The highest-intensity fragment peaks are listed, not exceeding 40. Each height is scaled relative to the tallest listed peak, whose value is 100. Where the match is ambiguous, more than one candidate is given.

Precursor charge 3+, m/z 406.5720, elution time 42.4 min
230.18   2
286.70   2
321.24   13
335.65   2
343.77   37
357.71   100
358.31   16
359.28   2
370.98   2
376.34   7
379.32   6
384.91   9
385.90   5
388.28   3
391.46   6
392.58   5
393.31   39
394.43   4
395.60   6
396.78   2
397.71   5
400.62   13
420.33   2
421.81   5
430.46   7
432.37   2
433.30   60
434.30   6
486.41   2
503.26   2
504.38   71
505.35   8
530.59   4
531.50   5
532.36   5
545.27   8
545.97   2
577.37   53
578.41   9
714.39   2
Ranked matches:
1. (+229.16)-EAFHAGK(+229.16) (0.99)
Modified residues: a TMT 6/10/11-plex tag on the N-terminus and a TMT 6/10/11-plex tag on K7; Elemental formula: C50[13C]8H90N12[15N]2O14; Theoretical neutral mass: 1216.6970 Da; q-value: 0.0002; Neutral mass: 1216.694 Da; Residues the ladder does not order: E1-F3
Matched peaks: 321.24 -> y4++ | 357.71 -> b4++ | 376.34 -> y1 | 393.31 -> b5++ | 400.62 -> precursor-H2O+++ | 433.30 -> y2 | 434.30 -> y2 isotope | 486.41 -> y3-H2O | 504.38 -> y3 | 505.35 -> y3 isotope | 577.37 -> b3 | 578.41 -> b3 isotope | 714.39 -> b4

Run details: The sample under study is from Homo sapiens. For digestion, trypsin was used. The instrument was Orbitrap Fusion Lumos, and the fragmentation method was CID. Low-resolution MS/MS; allow 0.5 m/z on fragment masses.